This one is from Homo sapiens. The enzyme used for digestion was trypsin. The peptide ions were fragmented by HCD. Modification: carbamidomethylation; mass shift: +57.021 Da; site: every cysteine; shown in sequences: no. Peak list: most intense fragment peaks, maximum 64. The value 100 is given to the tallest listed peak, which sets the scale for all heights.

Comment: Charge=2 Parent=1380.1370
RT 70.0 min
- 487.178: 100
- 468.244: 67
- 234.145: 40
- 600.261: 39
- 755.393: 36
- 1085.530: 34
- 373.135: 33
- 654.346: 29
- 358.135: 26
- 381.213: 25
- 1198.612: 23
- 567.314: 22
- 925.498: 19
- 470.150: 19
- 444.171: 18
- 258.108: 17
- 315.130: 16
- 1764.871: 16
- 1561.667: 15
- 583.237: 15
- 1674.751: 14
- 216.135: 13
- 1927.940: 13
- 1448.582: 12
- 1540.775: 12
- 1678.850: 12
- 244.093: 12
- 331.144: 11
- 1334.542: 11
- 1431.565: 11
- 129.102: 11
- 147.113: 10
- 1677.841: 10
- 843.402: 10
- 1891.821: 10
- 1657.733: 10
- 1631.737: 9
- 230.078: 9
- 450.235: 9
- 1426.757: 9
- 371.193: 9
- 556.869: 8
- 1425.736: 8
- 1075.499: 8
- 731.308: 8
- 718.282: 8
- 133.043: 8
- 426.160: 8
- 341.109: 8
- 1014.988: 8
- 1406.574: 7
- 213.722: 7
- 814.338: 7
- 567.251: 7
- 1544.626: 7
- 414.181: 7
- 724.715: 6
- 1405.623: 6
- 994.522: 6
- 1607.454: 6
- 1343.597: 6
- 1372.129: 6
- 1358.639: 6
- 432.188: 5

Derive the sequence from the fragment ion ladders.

The precursor's neutral mass is 2758.259 Da, given m/z 1380.1370 and charge 2+.

y series, C-terminal end first, starting from the mass of water plus a proton (19.018):
y1 147.113: +128.095 = K
y2 234.145: +87.032 = S
y3 381.213: +147.068 = F
y4 468.244: +87.031 = S
y5 567.314: +99.070 = V
y6 654.346: +87.032 = S
y7 755.393: +101.047 = T
y9 925.498: +170.105 = a gap that could be A + V, or G + L/I
y10 1085.530: +160.032 = C(+57.02)
y11 1198.612: +113.082 = L/I
y13 1425.736: +227.124 = a gap that could be A + R, or L/I + N, or Q + V
y14 1540.775: +115.039 = D
y15 1677.841: +137.066 = H
y16 1764.871: +87.030 = S
y17 1927.940: +163.069 = Y
MH+ exceeds the last y ion by 831.33, corresponding to a gap of unknown composition

b ladder (N-terminus first), start = proton (1.007):
b2 230.078: +229.071 = a gap that could be D + N
b3 358.135: +128.057 = Q
b4 487.178: +129.043 = E
b5 600.261: +113.083 = L/I
b6 731.308: +131.047 = M
b? 1334.542: +603.234 = a gap of unknown composition
b? 1448.582: +114.040 = N
b? 1561.667: +113.085 = L/I
b? 1674.751: +113.084 = L/I

Between the cleavages of b 731.308 and y 1927.940, by the precursor mass: 101.03 = T

Combined: [gap 229.071]QELMTYSHDNLLC[gap 170.105]TSVSFSK. These steps give only the mass of each gap. I and L are not distinguished.

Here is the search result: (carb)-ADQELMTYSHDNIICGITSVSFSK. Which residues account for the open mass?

229.071 Da is (carb)-AD, whose residues add up to 229.070.
170.105 Da is GI, whose residues add up to 170.106.
Calculated mass 2758.258 Da; observed 2758.259 Da.

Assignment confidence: very strong, 99%
Interpreted peaks: y1 = 147.113; y2 = 234.145; y3 = 381.213; y4 = 468.244; y5 = 567.314; y6 = 654.346; y7 = 755.393; y9 = 925.498; y10 = 1085.530; y11 = 1198.612; y13 = 1425.736; y14 = 1540.775; y15 = 1677.841; y16 = 1764.871; y17 = 1927.940; y18 2+ = 1014.988; b2 = 230.078; b3 = 358.135; b4 = 487.178; b5 = 600.261; b6 = 731.308; b11 = 1334.542; b12 = 1448.582; b13 = 1561.667; b14 = 1674.751; y1-H2O = 129.102; y2-H2O = 216.135; y4-H2O = 450.235; b3-NH3 = 341.109; b4-NH3 = 470.150; b5-NH3 = 583.237; b7-H2O = 814.338; b12-NH3 = 1431.565; b13-NH3 = 1544.626; b14-NH3 = 1657.733; internal DQ = 244.093; internal QE = 258.108; internal ICG = 331.144; internal QEL = 371.193; internal DQE = 373.135; internal CGIT = 432.188; immonium C(cam) = 133.043; y15 isotope = 1678.850